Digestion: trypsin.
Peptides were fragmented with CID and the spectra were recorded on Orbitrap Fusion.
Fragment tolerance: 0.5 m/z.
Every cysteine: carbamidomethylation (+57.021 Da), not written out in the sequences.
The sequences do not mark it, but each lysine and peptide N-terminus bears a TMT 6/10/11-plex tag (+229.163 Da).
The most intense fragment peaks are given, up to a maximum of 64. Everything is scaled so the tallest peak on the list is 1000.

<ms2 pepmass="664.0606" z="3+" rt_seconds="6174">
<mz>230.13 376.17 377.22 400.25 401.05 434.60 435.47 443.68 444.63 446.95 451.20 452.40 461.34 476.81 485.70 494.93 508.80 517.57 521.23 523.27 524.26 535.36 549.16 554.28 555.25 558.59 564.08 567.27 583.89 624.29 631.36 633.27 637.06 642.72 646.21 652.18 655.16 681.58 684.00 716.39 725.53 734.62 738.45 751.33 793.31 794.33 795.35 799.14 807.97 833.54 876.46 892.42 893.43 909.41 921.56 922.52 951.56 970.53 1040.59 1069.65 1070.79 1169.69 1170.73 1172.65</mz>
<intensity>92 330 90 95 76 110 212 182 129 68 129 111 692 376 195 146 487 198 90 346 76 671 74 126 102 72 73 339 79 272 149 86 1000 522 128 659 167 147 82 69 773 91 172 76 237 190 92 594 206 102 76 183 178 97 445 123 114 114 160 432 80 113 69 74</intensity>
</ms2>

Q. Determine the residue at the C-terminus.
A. K, lysine.

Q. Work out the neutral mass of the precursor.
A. 1989.160 Da, the result of (m/z minus 1.00728) times 3.

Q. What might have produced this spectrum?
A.
  YTLVTYVPVTTFK [99%]

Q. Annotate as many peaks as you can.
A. 376.17 = y1, 377.22 = y1 iso1, 461.34 = y6 2+, 476.81 = b6-H2O 2+, 485.70 = b6 2+, 523.27 = y2, 524.26 = y2 iso1, 535.36 = b7 2+, 624.29 = y3, 633.27 = b9 2+, 642.72 = y9 2+, 725.53 = y4, 734.62 = b11 2+, 799.14 = b12-H2O 2+ or y12 2+, 807.97 = b12 2+, 921.56 = y6, 922.52 = y6 iso1, 970.53 = b6, 1069.65 = b7, 1070.79 = b7 iso1

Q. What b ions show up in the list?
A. b6, b7, b9, b11 and b12.

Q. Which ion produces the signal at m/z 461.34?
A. The peak at m/z 461.34 is the ion y6 2+, which here means the last 6 residues (PVTTFK), charge 2+.

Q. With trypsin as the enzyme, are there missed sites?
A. None.

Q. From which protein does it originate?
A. Large ribosomal subunit protein eL31 (RPL31, P62899), residues 103 to 115.